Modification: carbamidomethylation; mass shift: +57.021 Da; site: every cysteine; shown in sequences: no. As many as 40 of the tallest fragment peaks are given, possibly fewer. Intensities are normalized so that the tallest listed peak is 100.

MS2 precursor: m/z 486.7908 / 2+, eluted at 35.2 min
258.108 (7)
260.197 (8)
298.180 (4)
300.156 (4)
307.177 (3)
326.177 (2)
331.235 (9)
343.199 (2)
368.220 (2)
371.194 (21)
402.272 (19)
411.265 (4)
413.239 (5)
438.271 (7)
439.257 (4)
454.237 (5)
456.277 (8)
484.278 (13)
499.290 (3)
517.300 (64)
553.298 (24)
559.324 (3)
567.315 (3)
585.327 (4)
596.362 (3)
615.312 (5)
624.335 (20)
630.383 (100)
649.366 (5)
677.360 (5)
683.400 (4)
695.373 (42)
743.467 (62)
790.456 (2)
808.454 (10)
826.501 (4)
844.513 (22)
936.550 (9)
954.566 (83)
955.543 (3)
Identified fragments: 260.197 -> y2, 331.235 -> y3, 402.272 -> y4, 517.300 -> y5, 630.383 -> y6, 743.467 -> y7, 844.513 -> y8, 343.199 -> b3, 456.277 -> b4, 499.290 -> y5-H2O, 826.501 -> y8-H2O, 438.271 -> b4-H2O, 439.257 -> b4-NH3, 553.298 -> b5-H2O, 624.335 -> b6-H2O, 695.373 -> b7-H2O, 808.454 -> b8-H2O, 258.108 -> DAA internal, 300.156 -> LDA internal, 371.194 -> LDAA internal, 413.239 -> ILDA internal
Interpretation: QTILDAALK
ID confidence: very high, 99%
Competing matches: n/a
Theoretical neutral mass: 971.5651 Da
Explained intensity: 73%
Backbone bonds with an ion: 7 of 8
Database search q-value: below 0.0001
Measured neutral mass: 971.567 Da
Order not fixed by the main ion series: L8-K9

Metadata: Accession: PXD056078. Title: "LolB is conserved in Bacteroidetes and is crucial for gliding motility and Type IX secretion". Organism of origin: Flavobacterium johnsoniae. The peptides come from proteins digested with trypsin. Tandem mass spectra were obtained on timsTOF Pro.